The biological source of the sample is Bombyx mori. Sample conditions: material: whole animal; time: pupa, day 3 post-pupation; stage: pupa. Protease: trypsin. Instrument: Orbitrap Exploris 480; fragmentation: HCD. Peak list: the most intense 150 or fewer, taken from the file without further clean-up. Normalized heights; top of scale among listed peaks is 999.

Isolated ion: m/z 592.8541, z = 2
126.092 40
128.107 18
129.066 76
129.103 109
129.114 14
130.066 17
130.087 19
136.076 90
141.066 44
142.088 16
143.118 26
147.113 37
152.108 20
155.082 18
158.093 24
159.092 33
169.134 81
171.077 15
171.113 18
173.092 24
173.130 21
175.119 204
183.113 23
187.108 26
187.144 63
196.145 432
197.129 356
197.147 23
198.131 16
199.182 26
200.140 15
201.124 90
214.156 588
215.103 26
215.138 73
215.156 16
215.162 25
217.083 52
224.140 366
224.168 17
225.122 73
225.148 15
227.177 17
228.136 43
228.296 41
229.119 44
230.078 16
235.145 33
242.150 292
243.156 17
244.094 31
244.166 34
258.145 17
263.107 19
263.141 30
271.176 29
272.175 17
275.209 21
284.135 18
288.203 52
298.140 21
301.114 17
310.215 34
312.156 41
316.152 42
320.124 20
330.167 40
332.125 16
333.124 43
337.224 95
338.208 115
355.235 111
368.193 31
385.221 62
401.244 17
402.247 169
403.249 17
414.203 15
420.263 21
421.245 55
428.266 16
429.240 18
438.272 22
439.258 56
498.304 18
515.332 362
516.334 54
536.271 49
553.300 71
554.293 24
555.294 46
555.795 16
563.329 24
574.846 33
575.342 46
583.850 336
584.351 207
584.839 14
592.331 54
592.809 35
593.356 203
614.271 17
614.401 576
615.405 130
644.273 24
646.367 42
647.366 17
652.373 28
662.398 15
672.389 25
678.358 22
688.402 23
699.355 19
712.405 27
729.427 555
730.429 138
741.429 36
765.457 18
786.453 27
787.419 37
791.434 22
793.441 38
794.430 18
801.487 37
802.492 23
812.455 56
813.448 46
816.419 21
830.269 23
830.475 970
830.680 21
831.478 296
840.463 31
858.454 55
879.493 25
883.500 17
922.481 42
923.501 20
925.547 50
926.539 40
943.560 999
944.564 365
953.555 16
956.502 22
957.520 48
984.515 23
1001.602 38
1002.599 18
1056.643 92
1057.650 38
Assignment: QLLTDVLNLR
Posterior probability: 0.99
Runners-up: n/a
Mods: none
Error: +1.0 ppm
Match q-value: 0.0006
Species: Bombyx mori
Measured neutral mass: 1183.694 Da
Order not shown by the fragments: none
Annotated peaks: imm. R at 129.114, y1-NH3 at 158.093, y1 at 175.119, internal DV-CO at 187.108, internal LT-CO at 187.144, internal LT-H2O at 197.129, internal LT-H2O 13C at 198.131, internal LL-CO at 199.182, internal LN-CO at 200.140, a2 at 214.156, internal DV at 215.103, internal LT at 215.138, a2 13C at 215.156, internal TD at 217.083, b2-H2O at 224.140, b2-NH3 at 225.122, internal LL at 227.177, internal LN at 228.136, b2 at 242.150, b2 13C at 243.156, y2-NH3 at 271.176, y2 at 288.203, internal TDV-H2O at 298.140, internal LTD-H2O at 312.156, internal TDV at 316.152, internal LTD at 330.167, b3-H2O at 337.224, b3-NH3 at 338.208, b3 at 355.235, y3-NH3 at 385.221, y3 at 402.247, y3 13C at 403.249, b4-H2O at 438.272, b4-NH3 at 439.258, y4-NH3 at 498.304, y4 at 515.332, y4 13C at 516.334, b5-H2O at 553.300, prec-H2O²⁺ at 583.850, prec-H2O²⁺ 13C at 584.351, y5 at 614.401, y5 13C at 615.405, b6-H2O at 652.373, y6-NH3 at 712.405, y6 at 729.427, y6 13C at 730.429, b7-H2O at 765.457, y7-NH3 at 813.448, y7 at 830.475, y7 13C at 831.478, b8-H2O at 879.493, y8-H2O at 925.547, y8-NH3 at 926.539, y8 at 943.560, y8 13C at 944.564, y9 at 1056.643, y9 13C at 1057.650